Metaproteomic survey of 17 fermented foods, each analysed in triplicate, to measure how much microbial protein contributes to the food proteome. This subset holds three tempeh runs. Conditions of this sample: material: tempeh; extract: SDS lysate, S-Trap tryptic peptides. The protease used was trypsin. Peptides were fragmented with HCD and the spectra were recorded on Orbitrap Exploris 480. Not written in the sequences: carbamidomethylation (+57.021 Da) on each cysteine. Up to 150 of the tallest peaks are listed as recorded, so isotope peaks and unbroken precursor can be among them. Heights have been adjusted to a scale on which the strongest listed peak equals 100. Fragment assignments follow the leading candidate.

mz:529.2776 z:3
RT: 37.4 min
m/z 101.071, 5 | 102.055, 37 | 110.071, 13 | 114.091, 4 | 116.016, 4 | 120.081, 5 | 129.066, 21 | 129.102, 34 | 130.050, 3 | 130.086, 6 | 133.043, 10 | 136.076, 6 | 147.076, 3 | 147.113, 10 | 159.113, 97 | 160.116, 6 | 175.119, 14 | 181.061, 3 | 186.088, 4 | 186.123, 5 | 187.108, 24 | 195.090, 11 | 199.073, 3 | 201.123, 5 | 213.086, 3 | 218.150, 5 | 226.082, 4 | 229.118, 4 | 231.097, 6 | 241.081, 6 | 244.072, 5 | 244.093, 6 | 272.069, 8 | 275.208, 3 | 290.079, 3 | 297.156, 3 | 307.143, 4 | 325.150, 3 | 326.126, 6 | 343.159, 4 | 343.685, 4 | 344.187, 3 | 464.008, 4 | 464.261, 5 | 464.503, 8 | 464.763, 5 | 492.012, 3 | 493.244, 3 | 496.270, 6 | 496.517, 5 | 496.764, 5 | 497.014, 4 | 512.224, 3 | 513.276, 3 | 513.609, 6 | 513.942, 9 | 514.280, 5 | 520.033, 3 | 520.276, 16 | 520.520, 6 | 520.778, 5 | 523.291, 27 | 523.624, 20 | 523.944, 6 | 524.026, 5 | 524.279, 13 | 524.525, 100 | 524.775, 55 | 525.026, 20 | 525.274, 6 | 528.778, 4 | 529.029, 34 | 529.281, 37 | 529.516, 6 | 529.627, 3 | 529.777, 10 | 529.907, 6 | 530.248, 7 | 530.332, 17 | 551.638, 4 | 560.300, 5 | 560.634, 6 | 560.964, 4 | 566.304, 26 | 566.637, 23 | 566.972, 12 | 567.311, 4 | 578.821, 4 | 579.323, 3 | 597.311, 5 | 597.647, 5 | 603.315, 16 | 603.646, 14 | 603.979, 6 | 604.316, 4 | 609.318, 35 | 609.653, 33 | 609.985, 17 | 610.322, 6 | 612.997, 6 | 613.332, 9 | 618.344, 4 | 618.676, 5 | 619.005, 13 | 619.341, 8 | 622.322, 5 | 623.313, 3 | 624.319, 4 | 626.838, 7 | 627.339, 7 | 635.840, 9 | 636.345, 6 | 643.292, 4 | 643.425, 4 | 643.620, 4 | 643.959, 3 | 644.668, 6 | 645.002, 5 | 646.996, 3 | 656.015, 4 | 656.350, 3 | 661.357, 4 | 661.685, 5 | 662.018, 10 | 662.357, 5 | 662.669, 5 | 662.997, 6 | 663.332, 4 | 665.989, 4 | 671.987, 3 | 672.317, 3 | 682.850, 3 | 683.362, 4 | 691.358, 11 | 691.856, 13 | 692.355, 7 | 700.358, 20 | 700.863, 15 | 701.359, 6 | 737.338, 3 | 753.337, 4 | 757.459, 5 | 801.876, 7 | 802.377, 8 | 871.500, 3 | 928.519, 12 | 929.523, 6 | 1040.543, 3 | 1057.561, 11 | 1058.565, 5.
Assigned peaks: imm E (102.06), y1-H2O+ (129.10), y1-NH3+ (130.09), y1+ (147.11), a2+ (159.11), a2+ 13C (160.12), b2+ (187.11), y2+ (275.21), internal VEN-H2O (325.15), internal VEN (343.16), y11-H2O++ (520.28), y11-H2O++ 13C (520.78), p+++ (529.28), y12++ (578.82), y12++ 13C (579.32), y13-H2O++ (626.84), y13-H2O++ 13C (627.34), y13++ (635.84), y13++ 13C (636.35), y14-H2O++ (691.36), y14-NH3++ (691.86), y14-NH3++ 13C (692.36), y14++ (700.36), y14++ 13C (700.86), y14++ 13C2 (701.36), y8+ (757.46), y9+ (871.50), y10+ (928.52), y10+ 13C (929.52), y11-NH3+ (1040.54), y11+ (1057.56), y11+ 13C (1058.57)
Top hit: SVENVEGNGGPGTIKK
Estimated confidence: 99%
Alternatives: none close
Modifications: none | Chemical formula: C66H112N20O25 | Monoisotopic mass: 1584.8107 Da | Error: +0.1 ppm | Bonds covered: 9 of 15 | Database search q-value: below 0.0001